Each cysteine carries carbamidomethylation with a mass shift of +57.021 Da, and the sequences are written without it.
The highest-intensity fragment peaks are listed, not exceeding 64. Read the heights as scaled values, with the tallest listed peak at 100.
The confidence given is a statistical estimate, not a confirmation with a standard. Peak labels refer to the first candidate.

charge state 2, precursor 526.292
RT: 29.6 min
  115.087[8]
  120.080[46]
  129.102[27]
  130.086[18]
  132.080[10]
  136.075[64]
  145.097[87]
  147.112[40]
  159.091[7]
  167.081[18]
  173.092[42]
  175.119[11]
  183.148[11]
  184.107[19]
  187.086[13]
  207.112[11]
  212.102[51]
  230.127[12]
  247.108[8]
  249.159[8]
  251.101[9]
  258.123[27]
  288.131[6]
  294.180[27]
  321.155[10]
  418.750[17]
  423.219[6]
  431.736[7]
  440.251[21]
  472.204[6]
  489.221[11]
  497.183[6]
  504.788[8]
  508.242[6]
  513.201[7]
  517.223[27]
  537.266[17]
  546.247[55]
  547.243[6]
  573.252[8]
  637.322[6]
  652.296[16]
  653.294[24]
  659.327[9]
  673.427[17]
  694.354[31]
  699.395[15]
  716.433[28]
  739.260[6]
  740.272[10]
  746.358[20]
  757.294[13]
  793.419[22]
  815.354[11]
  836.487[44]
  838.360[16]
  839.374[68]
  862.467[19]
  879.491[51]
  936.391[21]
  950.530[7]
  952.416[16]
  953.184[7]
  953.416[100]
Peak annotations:
- a2+, 145.097
- imm. Y, 136.075
- y7+, 879.491
- b2+, 173.092
- y1+, 147.112
- y6+, 716.433
- y1-H2O+, 129.102
- y7++, 440.251
- y7-NH3+, 862.467
- y1-NH3+, 130.086
- y6-NH3+, 699.395
- y7-NH3++, 431.736
- y8+, 950.530
Peptide candidates:
1. TAYGK(carb)DLIK: 90%
Chemical formula: C47H78N12O15
Backbone bonds with an ion: 4 of 8
From protein: Annexin A11 (ANXA11, P50995)
Protein positions: 244-252
Organism: Homo sapiens
Residues whose order the peaks leave open: G4-I8

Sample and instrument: Sample: Homo sapiens. Recorded for this sample: material: colon biopsy tissue; clinical group: severe ulcerative colitis; treatment: none (no infliximab history). The protease used was trypsin. Fragmentation: HCD; instrument: Orbitrap Exploris 480.